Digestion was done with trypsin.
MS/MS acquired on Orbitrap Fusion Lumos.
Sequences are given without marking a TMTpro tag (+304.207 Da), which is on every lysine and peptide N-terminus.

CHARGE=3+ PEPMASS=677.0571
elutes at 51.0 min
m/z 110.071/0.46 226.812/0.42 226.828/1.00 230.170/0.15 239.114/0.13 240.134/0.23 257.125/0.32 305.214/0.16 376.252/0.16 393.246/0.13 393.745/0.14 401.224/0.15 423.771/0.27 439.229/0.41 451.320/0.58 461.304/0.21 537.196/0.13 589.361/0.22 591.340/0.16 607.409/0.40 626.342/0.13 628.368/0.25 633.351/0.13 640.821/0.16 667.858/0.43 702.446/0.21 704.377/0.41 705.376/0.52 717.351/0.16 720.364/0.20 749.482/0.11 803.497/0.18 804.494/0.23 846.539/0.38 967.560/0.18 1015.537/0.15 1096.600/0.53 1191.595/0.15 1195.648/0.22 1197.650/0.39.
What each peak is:
- 451.320: y1 +K
- 607.409: y3 +GV
- 749.482: y5 +AA
- 846.539: y6 +P
- 423.771: y6++
- 705.376: b4
- 1015.537: b8
- 240.134: internal-AAP
- 305.214: cleaved tag
First choice: Q(deam)EAAPAAAPAPAAGVK - tentative
Measured neutral mass: 2028.149 Da